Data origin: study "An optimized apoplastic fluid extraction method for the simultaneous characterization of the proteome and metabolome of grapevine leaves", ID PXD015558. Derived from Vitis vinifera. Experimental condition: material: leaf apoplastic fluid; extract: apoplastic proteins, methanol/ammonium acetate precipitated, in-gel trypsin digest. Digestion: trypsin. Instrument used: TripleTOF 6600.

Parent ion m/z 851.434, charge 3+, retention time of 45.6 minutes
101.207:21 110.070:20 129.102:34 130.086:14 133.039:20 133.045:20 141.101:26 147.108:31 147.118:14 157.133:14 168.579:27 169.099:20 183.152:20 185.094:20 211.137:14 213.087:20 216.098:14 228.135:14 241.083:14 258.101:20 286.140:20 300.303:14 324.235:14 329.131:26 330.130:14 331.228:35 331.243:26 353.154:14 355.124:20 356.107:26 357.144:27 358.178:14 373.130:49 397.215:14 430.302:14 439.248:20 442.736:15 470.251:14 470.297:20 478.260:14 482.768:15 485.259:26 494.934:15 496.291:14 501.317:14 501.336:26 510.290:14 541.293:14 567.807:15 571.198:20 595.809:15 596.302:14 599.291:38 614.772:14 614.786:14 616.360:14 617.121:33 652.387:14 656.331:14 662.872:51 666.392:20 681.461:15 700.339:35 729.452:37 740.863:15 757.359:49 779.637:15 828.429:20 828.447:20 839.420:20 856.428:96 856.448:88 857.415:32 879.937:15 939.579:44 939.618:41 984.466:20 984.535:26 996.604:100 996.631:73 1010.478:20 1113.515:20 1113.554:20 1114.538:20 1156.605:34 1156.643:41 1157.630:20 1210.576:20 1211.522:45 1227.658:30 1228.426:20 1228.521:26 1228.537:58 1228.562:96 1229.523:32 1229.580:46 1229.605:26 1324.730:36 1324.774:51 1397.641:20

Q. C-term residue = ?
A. Residue: lysine (K).

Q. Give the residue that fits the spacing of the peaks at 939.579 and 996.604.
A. The match is glycine (G): gap 57.025, residue mass 57.021.

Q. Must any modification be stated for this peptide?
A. Modified: yes (carbamidomethylation on C14).

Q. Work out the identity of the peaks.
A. {"y10": 996.604, "b11": 1228.562, "b8": 856.428, "y13++": 662.872, "int(QED)": 373.130, "b7": 757.359, "b11 13C": 1229.580, "b11-NH3": 1211.522, "y9": 939.579, "y11": 1156.643, "b5": 599.291, "y7": 729.452, "y13": 1324.730, "y3": 331.228, "b6": 700.339, "y1-H2O": 129.102, "y1": 147.108, "y12": 1227.658, "int(PAC(cam))": 329.131, "b4": 485.259, "y5": 501.336, "immonium H": 110.070, "immonium C(cam)": 133.045, "int(DAV)": 286.140, "int(QED-H2O)": 355.124, "int(PLLD)": 439.248, "y9++": 470.297, "a8": 828.429, "b8-NH3": 839.420, "b9": 984.466, "b10": 1113.515, "y11 13C": 1157.630, "b11-H2O": 1210.576, "y1-NH3": 130.086, "int(HNT)": 353.154, "y4": 430.302, "int(PLLDA)": 510.290, "b11++": 614.786, "y6": 616.360}

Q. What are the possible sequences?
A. VTFHNTGVQEDPAC(cam)GPLLDAVAIK
Estimated confidence: 99%

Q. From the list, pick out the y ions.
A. y1, y3, y4, y5, y6, y7, y9, y10, y11, y12 and y13.

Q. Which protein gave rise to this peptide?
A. DUF642 domain-containing protein (VitviT2T_020551, A0ABY9D443), residues 161 to 184 (not unique: other genes encoding it, 3).

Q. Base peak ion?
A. m/z 996.604 corresponds to y10, i.e. the last 10 residues (GPLLDAVAIK), charge 1+.

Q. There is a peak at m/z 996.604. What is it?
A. What appears at m/z 996.604 is y10, namely the last 10 residues (GPLLDAVAIK), charge 1+.